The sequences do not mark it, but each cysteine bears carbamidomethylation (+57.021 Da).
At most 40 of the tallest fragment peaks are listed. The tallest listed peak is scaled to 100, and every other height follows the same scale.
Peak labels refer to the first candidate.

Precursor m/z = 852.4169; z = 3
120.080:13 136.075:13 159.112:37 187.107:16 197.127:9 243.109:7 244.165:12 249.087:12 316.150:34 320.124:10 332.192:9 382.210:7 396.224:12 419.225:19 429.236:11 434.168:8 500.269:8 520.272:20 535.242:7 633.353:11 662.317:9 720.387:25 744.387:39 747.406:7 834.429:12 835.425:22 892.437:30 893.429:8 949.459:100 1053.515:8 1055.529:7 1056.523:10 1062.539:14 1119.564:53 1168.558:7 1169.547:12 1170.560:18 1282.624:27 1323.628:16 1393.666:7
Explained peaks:
m/z 120.080: Imm-F
m/z 136.075: Imm-Y
m/z 159.112: a2
m/z 187.107: b2
m/z 243.109: internal QN
m/z 316.150: b3
m/z 332.192: y3
m/z 419.225: y4
m/z 429.236: b4
m/z 500.269: b5
m/z 520.272: y5
m/z 633.353: y6
m/z 720.387: y7
m/z 892.437: y9
m/z 949.459: y10
m/z 1062.539: y11
m/z 1119.564: y12
m/z 1282.624: y13
m/z 1393.666: y14-NH3
First choice: SVEIAGFAQNQQYGLGGN(deam)SLTSGQK (0.90)
Theoretical neutral mass: 2554.2300 Da; Matched intensity: 64%; Bonds covered: 14 of 24; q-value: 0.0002; Residues whose order the peaks leave open: S1-V2, G6-Q12, G17-N18, G23-K25

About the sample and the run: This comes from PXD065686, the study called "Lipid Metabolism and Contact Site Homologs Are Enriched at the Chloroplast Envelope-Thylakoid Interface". Origin (species): Lathyrus oleraceus. The sample: material: chloroplast membrane fraction; extract: sucrose gradient membrane fraction, in-gel tryptic digest. Proteins were cut into peptides with trypsin. The measurements were made on Orbitrap Eclipse.